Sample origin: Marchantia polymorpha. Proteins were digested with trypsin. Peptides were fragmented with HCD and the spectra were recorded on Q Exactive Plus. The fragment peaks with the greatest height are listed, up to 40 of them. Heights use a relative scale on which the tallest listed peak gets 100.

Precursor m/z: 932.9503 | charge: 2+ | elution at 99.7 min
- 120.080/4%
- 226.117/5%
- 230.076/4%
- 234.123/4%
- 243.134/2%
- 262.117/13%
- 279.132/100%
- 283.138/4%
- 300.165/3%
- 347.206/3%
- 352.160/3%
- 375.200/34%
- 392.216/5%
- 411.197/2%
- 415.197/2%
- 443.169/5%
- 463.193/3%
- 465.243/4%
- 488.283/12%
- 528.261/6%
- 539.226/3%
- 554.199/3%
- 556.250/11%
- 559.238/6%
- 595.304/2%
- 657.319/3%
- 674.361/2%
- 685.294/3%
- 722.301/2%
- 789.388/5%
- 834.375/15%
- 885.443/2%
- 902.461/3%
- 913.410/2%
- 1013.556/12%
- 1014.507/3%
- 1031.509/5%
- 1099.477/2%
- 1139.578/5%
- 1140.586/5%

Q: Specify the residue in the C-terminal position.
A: Y (tyrosine).

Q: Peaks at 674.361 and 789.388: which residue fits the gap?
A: The difference is 115.027, which corresponds to aspartate (D), residue mass 115.027.

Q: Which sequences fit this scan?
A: NFLIWDIEPQGC(+57.02)LPY - 99%

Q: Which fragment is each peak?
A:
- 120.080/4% [Imm-F]
- 226.117/5% [int PQ]
- 230.076/4% [?]
- 234.123/4% [a2]
- 243.134/2% [int IE]
- 262.117/13% [b2]
- 279.132/100% [y2]
- 283.138/4% [int PQG]
- 300.165/3% [?]
- 347.206/3% [a3]
- 352.160/3% [?]
- 375.200/34% [b3]
- 392.216/5% [y3]
- 411.197/2% [?]
- 415.197/2% [int IWD]
- 443.169/5% [int PQGC(+57.02)]
- 463.193/3% [?]
- 465.243/4% [?]
- 488.283/12% [b4]
- 528.261/6% [?]
- 539.226/3% [?]
- 554.199/3% [?]
- 556.250/11% [int PQGC(+57.02)L]
- 559.238/6% [?]
- 595.304/2% [?]
- 657.319/3% [?]
- 674.361/2% [b5]
- 685.294/3% [?]
- 722.301/2% [?]
- 789.388/5% [b6]
- 834.375/15% [y7]
- 885.443/2% [b7-NH3]
- 902.461/3% [?]
- 913.410/2% [?]
- 1013.556/12% [?]
- 1014.507/3% [?]
- 1031.509/5% [b8]
- 1099.477/2% [?]
- 1139.578/5% [?]
- 1140.586/5% [?]

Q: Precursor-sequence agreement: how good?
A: m/z calculated: 932.9506. Resulting error: -0.3 ppm.

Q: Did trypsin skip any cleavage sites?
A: Missed cleavages: none.

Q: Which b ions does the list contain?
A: b2, b3, b4, b5, b6 and b8.

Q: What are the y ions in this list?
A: y2, y3 and y7.